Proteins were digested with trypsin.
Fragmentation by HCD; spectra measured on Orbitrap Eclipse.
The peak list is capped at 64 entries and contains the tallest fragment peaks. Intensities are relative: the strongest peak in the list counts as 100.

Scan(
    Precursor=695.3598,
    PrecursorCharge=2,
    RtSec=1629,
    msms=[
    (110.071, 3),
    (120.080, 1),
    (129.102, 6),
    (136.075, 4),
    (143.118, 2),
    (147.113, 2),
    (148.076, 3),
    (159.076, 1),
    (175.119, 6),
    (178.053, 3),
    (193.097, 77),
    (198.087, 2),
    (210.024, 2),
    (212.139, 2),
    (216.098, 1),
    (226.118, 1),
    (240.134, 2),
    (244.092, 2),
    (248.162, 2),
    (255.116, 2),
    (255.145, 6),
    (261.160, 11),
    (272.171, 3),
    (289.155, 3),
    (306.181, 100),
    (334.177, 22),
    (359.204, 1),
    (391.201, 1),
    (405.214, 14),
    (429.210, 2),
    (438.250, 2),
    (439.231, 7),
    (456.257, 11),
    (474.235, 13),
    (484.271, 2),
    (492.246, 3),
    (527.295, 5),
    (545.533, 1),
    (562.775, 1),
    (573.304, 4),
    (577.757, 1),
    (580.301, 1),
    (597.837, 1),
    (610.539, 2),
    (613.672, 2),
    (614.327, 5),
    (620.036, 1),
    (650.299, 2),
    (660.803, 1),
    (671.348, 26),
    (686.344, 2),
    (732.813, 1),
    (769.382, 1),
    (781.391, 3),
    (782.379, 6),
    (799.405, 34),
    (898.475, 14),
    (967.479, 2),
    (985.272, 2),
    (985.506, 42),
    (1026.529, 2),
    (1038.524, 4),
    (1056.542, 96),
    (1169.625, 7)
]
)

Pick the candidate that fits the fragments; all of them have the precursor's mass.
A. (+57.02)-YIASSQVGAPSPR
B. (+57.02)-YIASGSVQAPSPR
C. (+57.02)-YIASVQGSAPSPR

The answer is C, (+57.02)-YIASVQGSAPSPR. Matched b and y fragment ions: 12 for A, 12 for B and 15 for C.

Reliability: highly likely, 85%
Fragment ions:
136.075	immonium Y
159.076	int AS
175.119	y1
193.097	a1
198.087	int GSA-H2O
216.098	int GSA
255.145	y2-NH3
272.171	y2
306.181	a2
334.177	b2
359.204	y3
391.201	y8-H2O^2+
405.214	b3
438.250	y4-H2O
439.231	y4-NH3
456.257	y4
474.235	b4-H2O
492.246	b4
527.295	y5
573.304	b5-H2O
614.327	y6
671.348	y7
781.391	y8-H2O
782.379	y8-NH3
799.405	y8
898.475	y9
985.506	y10
1038.524	y11-H2O
1056.542	y11
1169.625	y12